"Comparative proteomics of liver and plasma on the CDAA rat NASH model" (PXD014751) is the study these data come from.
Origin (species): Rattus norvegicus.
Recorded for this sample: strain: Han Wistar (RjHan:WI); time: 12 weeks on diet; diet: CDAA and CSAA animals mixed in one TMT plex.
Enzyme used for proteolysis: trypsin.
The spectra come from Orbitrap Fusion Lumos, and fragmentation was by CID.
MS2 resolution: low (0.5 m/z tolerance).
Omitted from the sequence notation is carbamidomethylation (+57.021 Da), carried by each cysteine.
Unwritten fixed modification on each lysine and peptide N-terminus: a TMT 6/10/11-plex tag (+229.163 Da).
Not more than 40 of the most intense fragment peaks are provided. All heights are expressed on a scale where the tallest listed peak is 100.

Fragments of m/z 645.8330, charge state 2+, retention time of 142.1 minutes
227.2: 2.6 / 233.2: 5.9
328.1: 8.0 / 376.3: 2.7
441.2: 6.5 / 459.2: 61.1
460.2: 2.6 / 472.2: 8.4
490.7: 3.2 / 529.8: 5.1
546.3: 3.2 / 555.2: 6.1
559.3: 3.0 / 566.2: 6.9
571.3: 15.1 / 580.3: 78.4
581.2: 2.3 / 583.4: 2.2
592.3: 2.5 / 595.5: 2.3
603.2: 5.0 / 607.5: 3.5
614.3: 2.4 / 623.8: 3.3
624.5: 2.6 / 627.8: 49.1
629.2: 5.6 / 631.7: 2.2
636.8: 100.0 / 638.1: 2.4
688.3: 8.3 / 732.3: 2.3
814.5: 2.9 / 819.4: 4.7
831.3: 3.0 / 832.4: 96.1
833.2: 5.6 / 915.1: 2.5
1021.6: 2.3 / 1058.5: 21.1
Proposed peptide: LESEGSPETL
ID confidence: almost certain
Error: -3.0 ppm; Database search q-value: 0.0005; Protein: Very-long-chain (3R)-3-hydroxyacyl-CoA dehydratase (Hacd3, A6J5D7); Protein positions: 133-142; Peptide ends: one end was not made by the enzyme; Order taken from the database: L1-E2, P7-E8, T9-L10
What each peak is: 233.2: y2 +TL, 459.2: y4 +PE, 546.3: y5 +S, 603.2: y6 +G, 732.3: y7 +E, 819.4: y8 +S, 472.2: b2 +LE, 559.3: b3 +S, 688.3: b4 +E, 832.4: b6 +GS, 1058.5: b8 +PE, 441.2: y4-H2O, 814.5: b6-H2O, 636.8: p-H2O(2+), 460.2: y4 13C